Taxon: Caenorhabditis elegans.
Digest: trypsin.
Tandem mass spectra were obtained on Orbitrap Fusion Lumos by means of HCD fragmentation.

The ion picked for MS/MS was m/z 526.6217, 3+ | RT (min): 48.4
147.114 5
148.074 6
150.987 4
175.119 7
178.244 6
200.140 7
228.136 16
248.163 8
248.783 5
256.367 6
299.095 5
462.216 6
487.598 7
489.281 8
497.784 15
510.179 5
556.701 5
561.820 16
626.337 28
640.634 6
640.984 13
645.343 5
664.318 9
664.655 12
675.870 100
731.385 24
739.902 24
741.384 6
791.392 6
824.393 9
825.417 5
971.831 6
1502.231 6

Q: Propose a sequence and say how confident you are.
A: VQVEQPRPIQNNR
Estimated probability: 0.99

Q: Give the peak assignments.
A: y1 +R 175.119, y8++ 497.784, y9++ +Q 561.820, y10++ +E 626.337, y11++ +V 675.870, y12++ +Q 739.902, b2 +VQ 228.136, y12-NH3++ 731.385, a2 200.140

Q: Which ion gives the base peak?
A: The m/z 675.870 peak is y11++, meaning the last 11 residues (VEQPRPIQNNR), charge 2+.

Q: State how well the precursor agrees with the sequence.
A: The m/z should be 526.6217 in theory, so the error is -0.1 ppm.

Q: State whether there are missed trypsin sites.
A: The peptide contains none.

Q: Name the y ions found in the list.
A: y1, y8, y9, y10, y11 and y12.